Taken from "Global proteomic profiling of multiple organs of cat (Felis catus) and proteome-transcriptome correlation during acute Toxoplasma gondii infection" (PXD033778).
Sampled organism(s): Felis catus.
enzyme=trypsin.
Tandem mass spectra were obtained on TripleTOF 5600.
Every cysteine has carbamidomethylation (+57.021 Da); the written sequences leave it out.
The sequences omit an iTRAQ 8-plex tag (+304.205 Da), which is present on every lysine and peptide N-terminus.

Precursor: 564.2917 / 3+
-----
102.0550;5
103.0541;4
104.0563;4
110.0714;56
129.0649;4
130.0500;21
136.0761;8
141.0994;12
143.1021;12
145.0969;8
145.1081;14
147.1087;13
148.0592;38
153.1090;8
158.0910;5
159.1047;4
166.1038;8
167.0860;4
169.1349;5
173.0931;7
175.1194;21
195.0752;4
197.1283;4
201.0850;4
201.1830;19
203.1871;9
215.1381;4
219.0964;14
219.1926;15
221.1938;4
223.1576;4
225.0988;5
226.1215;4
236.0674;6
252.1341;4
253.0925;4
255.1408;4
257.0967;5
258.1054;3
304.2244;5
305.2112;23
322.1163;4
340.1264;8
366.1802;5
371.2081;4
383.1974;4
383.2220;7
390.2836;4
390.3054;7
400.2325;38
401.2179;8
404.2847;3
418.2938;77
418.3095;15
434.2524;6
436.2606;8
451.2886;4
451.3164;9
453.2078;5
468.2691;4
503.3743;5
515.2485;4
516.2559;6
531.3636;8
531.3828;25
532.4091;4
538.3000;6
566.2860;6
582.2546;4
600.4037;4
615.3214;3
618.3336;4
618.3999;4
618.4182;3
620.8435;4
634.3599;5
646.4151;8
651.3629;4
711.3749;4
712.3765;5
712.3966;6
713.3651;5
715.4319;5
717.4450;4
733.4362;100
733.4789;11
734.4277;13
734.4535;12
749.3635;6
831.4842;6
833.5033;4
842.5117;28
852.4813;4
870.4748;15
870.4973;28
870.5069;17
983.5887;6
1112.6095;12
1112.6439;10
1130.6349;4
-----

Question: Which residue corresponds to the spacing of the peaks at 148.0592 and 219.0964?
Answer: Taking the difference yields 71.0372, in agreement with alanine (A), residue mass 71.0371.

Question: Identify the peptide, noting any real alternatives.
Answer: LLSDHIEQMTAE (prob. 0.99)

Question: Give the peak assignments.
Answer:
imm E: 102.0550
imm H: 110.0714
y1-H2O: 130.0500
y1: 148.0592
y2-H2O: 201.0850
y2: 219.0964
tag ion: 305.2112
SDH internal: 340.1264
a1: 390.3054
b1: 418.2938
LSDH internal: 453.2078
b2: 531.3828
b3-H2O: 600.4037
b3: 618.4182
b8 2+: 620.8435
b4-H2O: 715.4319
b4: 733.4362
b5-H2O: 852.4813
b5: 870.4973
b6: 983.5887
b7: 1112.6095

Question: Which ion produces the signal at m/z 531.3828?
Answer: The ion at m/z 531.3828 is b2, corresponding to the first 2 residues (LL), charge 1+.

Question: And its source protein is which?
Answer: SBF1/SBF2 domain-containing protein (KIAA0513, A0ABI7WIA7), residues 400 to 411.

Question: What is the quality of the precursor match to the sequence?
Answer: -1.0 ppm, based on a calculated m/z of 564.2923.

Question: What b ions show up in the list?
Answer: b1, b2, b3, b4, b5, b6, b7 and b8.